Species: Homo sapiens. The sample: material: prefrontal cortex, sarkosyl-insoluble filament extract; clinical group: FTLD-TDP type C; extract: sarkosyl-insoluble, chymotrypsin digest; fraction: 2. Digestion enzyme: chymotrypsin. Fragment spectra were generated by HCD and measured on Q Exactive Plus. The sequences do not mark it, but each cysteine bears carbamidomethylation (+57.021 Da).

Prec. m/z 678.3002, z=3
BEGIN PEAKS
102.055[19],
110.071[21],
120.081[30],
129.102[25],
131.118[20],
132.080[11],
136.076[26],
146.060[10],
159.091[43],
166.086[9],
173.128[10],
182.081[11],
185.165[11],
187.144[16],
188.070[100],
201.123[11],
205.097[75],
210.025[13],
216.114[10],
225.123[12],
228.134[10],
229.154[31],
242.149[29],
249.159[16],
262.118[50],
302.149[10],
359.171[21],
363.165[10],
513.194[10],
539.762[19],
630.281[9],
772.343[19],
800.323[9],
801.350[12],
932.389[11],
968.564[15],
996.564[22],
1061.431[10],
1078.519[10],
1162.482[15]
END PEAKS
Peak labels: 205.097 is y1, 262.118 is y2, 363.165 is y3, 801.350 is y7, 932.389 is y8, 1061.431 is y9, 1162.482 is y10, 242.149 is b2, 772.343 is b8, 225.123 is b2-NH3, 102.055 is imm(E), 110.071 is imm(H), 159.091 is imm(W)
Proposed peptides:
1) IQGDSAAEVTEMAHTETGW, probability 0.99
PTMs: none
Error: -2.8 ppm
Intensity explained: 40%
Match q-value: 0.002
Protein match: PHD finger protein 24 (PHF24, Q9UPV7)
Organism: Homo sapiens
Precursor neutral mass: 2031.879 Da